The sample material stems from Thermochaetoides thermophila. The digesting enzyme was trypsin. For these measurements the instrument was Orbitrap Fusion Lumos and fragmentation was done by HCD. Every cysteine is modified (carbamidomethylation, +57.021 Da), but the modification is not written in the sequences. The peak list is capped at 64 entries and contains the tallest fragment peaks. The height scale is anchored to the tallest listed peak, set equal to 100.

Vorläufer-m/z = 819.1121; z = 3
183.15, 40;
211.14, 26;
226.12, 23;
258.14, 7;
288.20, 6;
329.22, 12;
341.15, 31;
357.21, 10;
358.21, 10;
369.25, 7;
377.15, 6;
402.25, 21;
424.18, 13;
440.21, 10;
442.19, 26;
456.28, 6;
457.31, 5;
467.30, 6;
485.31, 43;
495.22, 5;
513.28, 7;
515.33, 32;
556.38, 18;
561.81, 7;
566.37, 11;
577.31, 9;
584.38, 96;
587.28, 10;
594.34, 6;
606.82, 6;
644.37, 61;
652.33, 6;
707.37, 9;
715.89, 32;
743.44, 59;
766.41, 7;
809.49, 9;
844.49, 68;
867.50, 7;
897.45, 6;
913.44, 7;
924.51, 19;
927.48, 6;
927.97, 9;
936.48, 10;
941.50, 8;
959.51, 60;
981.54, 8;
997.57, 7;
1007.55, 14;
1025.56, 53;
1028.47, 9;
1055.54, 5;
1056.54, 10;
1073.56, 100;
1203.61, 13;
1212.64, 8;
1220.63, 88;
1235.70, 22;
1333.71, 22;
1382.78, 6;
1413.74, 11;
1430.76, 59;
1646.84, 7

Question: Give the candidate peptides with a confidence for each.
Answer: {"KSIGVVPQDTPLFNDTVELNIR": "99%"}

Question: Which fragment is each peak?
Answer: y9 at 1073.56, b6 at 584.38, y10 at 1220.63, y7 at 844.49, y5 at 644.37, y8 at 959.51, y12 at 1430.76, y6 at 743.44, b10 at 1025.56, b5 at 485.31, internal-PL-28 at 183.15, y12(2+) at 715.89, y4 at 515.33, internal-PQD at 341.15, internal-PQDT at 442.19, internal-PL at 211.14, internal-PQ at 226.12, b12 at 1235.70, y11 at 1333.71, y3 at 402.25, b9 at 924.51, a6 at 556.38, b10-18 at 1007.55, y10-17 at 1203.61, b3 at 329.22, y12-17 at 1413.74, b6-18 at 566.37, internal-PLF at 358.21, y9-17 at 1056.54, internal-SIGV at 357.21, y16(2+) at 936.48, internal-PLFND at 587.28, internal-VPQD at 440.21, y12-17(2+) at 707.37, y16-17(2+) at 927.97, b8 at 809.49, y8-18 at 941.50, internal-IGVV at 369.25, y13(2+) at 766.41, b10(2+) at 513.28, internal-SIG at 258.14, b11(2+) at 561.81, a10 at 997.57, y14 at 1646.84, internal-PQDTPL at 652.33, b5-18 at 467.30, y2 at 288.20, b13 at 1382.78, y16-18(2+) at 927.48, internal-FND at 377.15, a5 at 457.31, y9-18 at 1055.54

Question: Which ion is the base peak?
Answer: The peak at m/z 1073.56 is the ion y9, which here means the last 9 residues (NDTVELNIR), charge 1+.

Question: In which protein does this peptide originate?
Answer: Iron-sulfur clusters transporter ATM1, mitochondrial (CTHT_0050000, G0SBE6, Chaetomium thermophilum), residues 515 to 536.